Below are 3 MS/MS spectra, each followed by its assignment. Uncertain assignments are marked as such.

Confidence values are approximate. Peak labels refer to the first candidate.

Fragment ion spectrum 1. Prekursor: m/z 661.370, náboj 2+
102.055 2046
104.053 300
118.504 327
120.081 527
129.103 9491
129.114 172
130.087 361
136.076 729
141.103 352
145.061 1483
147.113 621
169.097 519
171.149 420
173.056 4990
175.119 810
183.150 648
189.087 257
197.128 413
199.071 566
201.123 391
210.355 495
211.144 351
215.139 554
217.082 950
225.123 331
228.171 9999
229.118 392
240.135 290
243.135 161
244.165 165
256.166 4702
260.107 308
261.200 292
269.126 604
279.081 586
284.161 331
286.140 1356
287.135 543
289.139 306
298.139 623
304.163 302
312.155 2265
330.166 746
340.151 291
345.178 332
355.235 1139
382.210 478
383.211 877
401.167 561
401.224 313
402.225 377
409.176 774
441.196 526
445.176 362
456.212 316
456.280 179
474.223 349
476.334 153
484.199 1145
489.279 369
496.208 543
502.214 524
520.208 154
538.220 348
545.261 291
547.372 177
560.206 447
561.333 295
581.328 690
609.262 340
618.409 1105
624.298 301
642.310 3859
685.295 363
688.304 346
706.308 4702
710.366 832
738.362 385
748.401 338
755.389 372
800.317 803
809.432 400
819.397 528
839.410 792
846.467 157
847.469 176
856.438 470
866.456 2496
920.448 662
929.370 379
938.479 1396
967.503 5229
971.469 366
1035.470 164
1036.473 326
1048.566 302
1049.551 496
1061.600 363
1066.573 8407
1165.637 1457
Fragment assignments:
147.113: y1
581.328: y4
710.366: y5
809.432: y6
866.456: y7
967.503: y8
1066.573: y9
1165.637: y10
256.166: b2
355.235: b3
456.280: b4
130.087: y1-NH3
1048.566: y9-H2O
1049.551: y9-NH3
129.103: a1
228.171: a2
201.123: internal-VT
229.118: internal-VE
286.140: internal-GVE
102.055: Imm-E
104.053: Imm-M
120.081: Imm-F
129.114: Imm-R
Hits: {"(cam)-VVVTGVEMFRK": 0.65}

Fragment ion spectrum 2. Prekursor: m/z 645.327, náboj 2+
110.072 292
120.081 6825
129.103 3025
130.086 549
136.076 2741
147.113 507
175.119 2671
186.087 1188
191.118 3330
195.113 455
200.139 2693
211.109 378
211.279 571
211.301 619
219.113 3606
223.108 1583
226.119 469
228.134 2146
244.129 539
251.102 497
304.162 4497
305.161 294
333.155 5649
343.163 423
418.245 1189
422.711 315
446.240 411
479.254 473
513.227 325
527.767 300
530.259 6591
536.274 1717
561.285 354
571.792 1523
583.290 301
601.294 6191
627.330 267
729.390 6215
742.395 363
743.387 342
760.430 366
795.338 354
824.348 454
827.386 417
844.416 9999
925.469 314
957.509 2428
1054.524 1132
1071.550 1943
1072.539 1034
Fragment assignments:
175.119: y1
304.162: y2
530.259: y4
601.294: y5
729.390: y6
844.416: y7
422.711: y7^2
957.509: y8
479.254: y8^2
1071.550: y9
536.274: y9^2
571.792: y10^2
219.113: b2
333.155: b3
446.240: b4
513.227: y4-NH3
583.290: y5-H2O
827.386: y7-NH3
1054.524: y9-NH3
527.767: y9-NH3^2
742.395: b7-H2O
191.118: a2
305.161: a3
418.245: a4
186.087: internal-AN
200.139: internal-KA
228.134: internal-NI
244.129: internal-DK
343.163: internal-NID
120.081: Imm-F
Hits: {"FANIDKAPEER": 0.99}
Share of listed intensity explained: 83%
Bond coverage: 9 of 10
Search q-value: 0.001
Taxon: Clostridioides difficile

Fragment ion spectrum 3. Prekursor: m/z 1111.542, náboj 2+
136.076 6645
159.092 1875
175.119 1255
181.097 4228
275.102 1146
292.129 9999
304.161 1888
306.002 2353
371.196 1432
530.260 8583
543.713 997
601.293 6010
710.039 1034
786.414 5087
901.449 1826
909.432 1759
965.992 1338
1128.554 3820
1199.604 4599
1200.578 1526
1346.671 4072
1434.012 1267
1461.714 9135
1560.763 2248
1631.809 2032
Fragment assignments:
175.119: y1
304.161: y2
530.260: y4
601.293: y5
786.414: y6
901.449: y7
1128.554: y9
1199.604: y10
1346.671: y11
1461.714: y12
1560.763: y13
1631.809: y14
909.432: y16^2
965.992: y17^2
292.129: b2
275.102: b2-NH3
371.196: internal-LGEA
136.076: Imm-Y
Hits: {"YQLGEAVDFANIDK(cam)APEER": 0.90}
Share of listed intensity explained: 85%
Bond coverage: 14 of 18
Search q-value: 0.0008
Taxon: Clostridioides difficile

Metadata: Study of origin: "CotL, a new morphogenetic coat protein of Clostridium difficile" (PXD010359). Sample origin: Clostridioides difficile 630. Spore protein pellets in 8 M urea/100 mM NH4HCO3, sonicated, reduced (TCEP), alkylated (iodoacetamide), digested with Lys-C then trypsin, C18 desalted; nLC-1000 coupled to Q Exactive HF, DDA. Digestion: trypsin. Data were collected with HCD fragmentation on Q Exactive HF.